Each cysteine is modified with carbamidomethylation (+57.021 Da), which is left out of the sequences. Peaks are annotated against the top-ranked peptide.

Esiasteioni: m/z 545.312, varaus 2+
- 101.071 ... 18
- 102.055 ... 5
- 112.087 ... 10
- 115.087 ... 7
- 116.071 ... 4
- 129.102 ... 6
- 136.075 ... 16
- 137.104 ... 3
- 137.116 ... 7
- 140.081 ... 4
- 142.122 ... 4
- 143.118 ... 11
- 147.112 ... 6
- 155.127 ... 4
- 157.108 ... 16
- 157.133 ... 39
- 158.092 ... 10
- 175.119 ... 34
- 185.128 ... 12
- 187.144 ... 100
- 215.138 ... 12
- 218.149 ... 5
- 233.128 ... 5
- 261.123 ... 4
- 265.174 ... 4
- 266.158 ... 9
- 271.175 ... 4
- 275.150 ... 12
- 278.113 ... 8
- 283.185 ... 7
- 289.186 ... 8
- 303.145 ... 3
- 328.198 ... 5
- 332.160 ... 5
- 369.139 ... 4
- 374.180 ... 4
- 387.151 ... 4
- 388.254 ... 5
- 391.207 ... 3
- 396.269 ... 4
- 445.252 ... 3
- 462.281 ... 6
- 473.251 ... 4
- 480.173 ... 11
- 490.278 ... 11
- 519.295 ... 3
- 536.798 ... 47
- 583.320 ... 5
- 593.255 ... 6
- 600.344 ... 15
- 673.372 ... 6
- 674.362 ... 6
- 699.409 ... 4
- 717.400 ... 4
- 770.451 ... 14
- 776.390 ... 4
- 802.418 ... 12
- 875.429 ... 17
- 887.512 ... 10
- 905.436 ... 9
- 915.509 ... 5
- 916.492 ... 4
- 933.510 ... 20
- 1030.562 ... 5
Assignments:
y1 +R 175.119
y6 600.344
y7 +V 699.409
y8 +A 770.451
y9 +Y 933.510
b3 +RYA 391.207
b4 +V 490.278
b6 +PS 674.362
b8 +AG 802.418
b9 +L 915.509
y1-H2O 157.108
y1-NH3 158.092
y2-NH3 271.175
y3-NH3 328.198
y6-NH3 583.320
y9-NH3 916.492
b2-NH3 303.145
b3-NH3 374.180
b4-NH3 473.251
a4 462.281
a9 887.512
parent-NH3(2+) 536.798
imm. R-NH3 112.087
imm. Y 136.075
First choice: RYAVPSAGLR, 99%
Modifications: none
Bonds covered: 7 of 9
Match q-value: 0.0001
Organism: Homo sapiens
Neutral mass: 1088.609 Da
Order not fixed by the main ion series: P5-S6, A7-G8

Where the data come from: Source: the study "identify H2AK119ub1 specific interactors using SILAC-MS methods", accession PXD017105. Sampled organism(s): Homo sapiens. The study seeks nuclear proteins that bind specifically to nucleosomes carrying H2A lysine 119 monoubiquitination. Immobilised unmodified H2A or H2AK119ub1 mononucleosomes were incubated with SILAC light or heavy 293T nuclear extracts, and the pull-downs were combined and analysed in forward and label-swapped reverse experiments, each in duplicate. Experimental condition: strain: HEK293T; material: nuclear extract pull-down; extract: mononucleosome pull-down, in-gel digest; bait: H2AK119ub1 mononucleosome and unmodified H2A mononucleosome mixed. The peptides come from proteins digested with trypsin. Which instrument and fragmentation? Q Exactive and HCD.